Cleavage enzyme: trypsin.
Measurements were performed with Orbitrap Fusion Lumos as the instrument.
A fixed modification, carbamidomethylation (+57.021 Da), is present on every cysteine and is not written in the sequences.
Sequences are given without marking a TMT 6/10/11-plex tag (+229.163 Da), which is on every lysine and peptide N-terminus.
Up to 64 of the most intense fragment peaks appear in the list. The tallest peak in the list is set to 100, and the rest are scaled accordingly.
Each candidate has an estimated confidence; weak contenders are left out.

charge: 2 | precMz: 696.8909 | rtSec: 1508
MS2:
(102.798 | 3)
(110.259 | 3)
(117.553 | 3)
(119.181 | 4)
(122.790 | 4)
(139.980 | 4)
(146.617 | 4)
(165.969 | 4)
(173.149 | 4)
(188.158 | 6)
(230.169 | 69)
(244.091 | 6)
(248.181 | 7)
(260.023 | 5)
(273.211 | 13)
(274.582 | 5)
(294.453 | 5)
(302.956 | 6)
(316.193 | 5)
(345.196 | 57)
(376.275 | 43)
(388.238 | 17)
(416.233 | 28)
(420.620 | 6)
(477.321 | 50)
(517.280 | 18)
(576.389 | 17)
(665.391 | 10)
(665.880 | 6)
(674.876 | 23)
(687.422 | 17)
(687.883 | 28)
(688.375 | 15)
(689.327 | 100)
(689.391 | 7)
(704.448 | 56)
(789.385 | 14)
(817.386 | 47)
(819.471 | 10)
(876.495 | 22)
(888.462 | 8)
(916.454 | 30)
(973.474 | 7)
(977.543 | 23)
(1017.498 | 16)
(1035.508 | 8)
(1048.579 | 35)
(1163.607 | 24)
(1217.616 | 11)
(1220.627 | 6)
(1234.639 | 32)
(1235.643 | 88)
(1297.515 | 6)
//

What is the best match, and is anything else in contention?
{"DATGDQVTK": "confident"}

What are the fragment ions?
* 230.17 = tag ion
* 244.09 = int(DQ)
* 345.20 = b1
* 376.28 = y1
* 388.24 = a2
* 416.23 = b2
* 477.32 = y2
* 517.28 = b3
* 576.39 = y3
* 687.42 = y4-NH3
* 687.88 = precursor-H2O 2+
* 688.38 = precursor-NH3 2+
* 689.33 = b5
* 704.45 = y4
* 817.39 = b6
* 819.47 = y5
* 876.50 = y6
* 888.46 = a7
* 916.45 = b7
* 977.54 = y7
* 1017.50 = b8
* 1048.58 = y8

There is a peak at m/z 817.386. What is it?
The peak at m/z 817.386 is b6: the first 6 residues (DATGDQ), charge 1+.

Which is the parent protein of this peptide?
Isocitrate dehydrogenase [NADP] (IDH1, A0ABI7YFB6), residues 50 to 58.

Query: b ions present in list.
b1, b2, b3, b5, b6, b7 and b8.